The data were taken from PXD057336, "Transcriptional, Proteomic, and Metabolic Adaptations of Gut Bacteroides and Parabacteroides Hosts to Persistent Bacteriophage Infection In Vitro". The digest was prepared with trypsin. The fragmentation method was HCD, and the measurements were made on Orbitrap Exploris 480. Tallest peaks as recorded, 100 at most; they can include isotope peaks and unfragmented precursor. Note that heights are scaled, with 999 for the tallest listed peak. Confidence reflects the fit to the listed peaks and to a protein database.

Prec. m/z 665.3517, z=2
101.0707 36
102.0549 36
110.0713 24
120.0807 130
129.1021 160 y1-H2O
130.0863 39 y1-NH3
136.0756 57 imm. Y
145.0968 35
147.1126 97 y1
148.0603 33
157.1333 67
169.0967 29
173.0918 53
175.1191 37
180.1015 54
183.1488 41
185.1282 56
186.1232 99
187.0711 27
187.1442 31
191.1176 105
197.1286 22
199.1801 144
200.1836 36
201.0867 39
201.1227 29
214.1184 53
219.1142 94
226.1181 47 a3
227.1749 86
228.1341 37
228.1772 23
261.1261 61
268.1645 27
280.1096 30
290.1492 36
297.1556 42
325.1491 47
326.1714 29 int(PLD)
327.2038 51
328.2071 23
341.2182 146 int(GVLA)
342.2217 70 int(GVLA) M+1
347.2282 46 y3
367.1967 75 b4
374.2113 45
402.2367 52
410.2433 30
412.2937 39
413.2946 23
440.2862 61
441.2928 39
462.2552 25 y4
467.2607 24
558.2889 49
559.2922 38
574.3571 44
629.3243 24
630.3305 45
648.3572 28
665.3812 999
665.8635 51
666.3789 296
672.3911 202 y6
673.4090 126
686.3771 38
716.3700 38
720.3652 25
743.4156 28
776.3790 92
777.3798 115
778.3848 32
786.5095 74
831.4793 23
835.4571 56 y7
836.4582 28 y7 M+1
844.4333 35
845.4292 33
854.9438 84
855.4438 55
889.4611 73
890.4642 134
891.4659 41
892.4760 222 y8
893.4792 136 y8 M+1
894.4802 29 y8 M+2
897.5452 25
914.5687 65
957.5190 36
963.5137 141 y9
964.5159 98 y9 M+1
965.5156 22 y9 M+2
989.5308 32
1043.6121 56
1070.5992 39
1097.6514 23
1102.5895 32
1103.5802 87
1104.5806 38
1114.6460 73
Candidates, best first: {"N[-17.0265]GVLAGYPLDSLK": 0.70, "something unlisted": 0.30}
Observed mass: 1328.689 Da